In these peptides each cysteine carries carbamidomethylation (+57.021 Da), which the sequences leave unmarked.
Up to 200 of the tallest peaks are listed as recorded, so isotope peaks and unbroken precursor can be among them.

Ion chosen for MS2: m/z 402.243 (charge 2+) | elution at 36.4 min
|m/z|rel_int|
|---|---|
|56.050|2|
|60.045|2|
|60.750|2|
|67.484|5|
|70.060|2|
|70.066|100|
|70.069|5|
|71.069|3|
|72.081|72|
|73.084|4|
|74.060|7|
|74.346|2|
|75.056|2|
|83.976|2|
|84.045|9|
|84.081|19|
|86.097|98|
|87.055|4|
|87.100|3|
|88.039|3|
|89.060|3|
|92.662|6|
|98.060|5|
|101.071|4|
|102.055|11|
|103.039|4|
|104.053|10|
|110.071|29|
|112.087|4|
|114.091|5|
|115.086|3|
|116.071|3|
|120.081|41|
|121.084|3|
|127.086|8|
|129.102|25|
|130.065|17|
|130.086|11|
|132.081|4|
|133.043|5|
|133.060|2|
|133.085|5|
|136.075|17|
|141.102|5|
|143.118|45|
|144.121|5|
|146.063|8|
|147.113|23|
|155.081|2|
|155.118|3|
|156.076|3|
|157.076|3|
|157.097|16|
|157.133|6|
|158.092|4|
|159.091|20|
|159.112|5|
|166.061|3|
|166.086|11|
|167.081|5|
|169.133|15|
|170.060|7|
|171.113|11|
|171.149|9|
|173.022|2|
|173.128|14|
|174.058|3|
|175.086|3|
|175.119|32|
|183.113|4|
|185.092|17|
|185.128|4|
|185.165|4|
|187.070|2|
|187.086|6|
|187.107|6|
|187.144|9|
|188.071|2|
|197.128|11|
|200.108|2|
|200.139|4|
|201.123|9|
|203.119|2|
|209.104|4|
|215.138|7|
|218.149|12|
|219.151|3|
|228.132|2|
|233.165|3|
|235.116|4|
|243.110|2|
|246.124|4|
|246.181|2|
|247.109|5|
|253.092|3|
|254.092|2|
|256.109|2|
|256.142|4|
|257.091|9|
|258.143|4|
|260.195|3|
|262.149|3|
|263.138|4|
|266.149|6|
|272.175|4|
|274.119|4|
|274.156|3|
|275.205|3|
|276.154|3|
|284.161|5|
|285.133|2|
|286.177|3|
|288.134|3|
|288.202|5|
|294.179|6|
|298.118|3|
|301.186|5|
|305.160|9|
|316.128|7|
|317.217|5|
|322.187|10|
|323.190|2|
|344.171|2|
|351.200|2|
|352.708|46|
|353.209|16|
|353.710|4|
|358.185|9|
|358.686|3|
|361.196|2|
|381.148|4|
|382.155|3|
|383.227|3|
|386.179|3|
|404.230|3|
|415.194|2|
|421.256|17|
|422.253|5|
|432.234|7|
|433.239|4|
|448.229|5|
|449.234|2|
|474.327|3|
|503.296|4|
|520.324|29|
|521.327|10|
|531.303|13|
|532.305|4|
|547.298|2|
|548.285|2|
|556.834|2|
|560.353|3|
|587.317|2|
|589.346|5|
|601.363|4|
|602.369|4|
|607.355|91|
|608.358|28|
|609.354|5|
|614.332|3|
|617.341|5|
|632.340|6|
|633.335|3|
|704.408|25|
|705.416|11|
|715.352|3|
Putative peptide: SPVVVFR
Conf.: 55%
Neutral mass: 802.471 Da
Matched peaks:
60.045 a1+
70.066 imm(P)
71.069 imm(P) M+1
72.081 imm(V)
73.084 imm(V) M+1
112.087 imm(R-NH3)
120.081 imm(F)
121.084 imm(F) M+1
157.097 a2+
158.092 y1-NH3+
167.081 b2-H2O+
175.119 y1+
185.092 b2+
266.149 b3-H2O+
284.161 b3+
305.160 y2-NH3+
322.187 y2+
323.190 y2+ M+1
383.227 b4+
404.230 y3-NH3+
421.256 y3+
503.296 y4-NH3+
520.324 y4+
521.327 y4+ M+1
602.369 y5-NH3+

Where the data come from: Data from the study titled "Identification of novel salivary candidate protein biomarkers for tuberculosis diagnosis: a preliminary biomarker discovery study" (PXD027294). This sample is of Homo sapiens origin. Salivary proteins methanol/chloroform precipitated, FASP trypsin digestion, C18 desalting; nanoLC C18 (60 min 6-40% acetonitrile gradient) on Q Exactive Orbitrap, top-10 data-dependent acquisition, positive mode. Sample conditions: material: saliva. Proteins were proteolysed with trypsin. The mass spectrometer used was Q Exactive, with HCD as the fragmentation method.